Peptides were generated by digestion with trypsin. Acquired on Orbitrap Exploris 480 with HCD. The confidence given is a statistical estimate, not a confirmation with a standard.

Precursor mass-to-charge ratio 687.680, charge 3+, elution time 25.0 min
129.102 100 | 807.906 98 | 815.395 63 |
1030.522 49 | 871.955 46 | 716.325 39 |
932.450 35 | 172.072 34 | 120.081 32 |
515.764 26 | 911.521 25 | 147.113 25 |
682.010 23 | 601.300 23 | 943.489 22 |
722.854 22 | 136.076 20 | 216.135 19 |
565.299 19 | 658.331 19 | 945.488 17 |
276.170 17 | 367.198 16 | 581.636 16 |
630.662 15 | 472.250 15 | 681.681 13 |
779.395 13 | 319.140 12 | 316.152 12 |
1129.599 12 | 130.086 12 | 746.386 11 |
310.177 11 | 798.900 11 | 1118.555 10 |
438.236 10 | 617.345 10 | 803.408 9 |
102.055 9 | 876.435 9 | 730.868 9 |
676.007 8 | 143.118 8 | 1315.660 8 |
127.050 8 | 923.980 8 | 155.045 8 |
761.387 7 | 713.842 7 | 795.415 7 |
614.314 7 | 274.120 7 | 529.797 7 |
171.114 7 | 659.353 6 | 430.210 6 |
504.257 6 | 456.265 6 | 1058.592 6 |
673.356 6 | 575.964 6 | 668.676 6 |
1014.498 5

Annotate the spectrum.
ion	m/z
immonium E	102.055
immonium F	120.081
y1-H2O+	129.102
y1-NH3+	130.086
immonium Y	136.076
internal GI-CO	143.118
y1+	147.113
b2-NH3+	155.045
internal GI	171.114
b2+	172.072
internal SK	216.135
internal FK	276.170
y2+	310.177
internal EVS	316.152
b3+	319.140
y3+	367.198
b4-NH3+	430.210
y4+	438.236
y8++	472.250
b5+	504.257
y9++	515.764
y10++	565.299
y16+++	581.636
y5+	601.300
b6+	617.345
y17+++	630.662
y12++	658.331
y18+++	668.676
b13++	673.356
prec-H2O+++	681.681
prec-NH3+++	682.010
y13-H2O++	713.842
y6+	716.325
y13++	722.854
b14++	730.868
b7+	746.386
y14++	779.395
y15-H2O++	798.900
b8+	803.408
y15++	807.906
y7+	815.395
y16++	871.955
b17++	876.435
b9+	932.450
y8+	943.489
y17++	945.488
b10-NH3+	1014.498
y9+	1030.522
b11+	1118.555
y10+	1129.599
y12+	1315.660

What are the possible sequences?
GNFKGIEGEVSKVDYAGYK
Chance of being right: 0.90
Next best: none found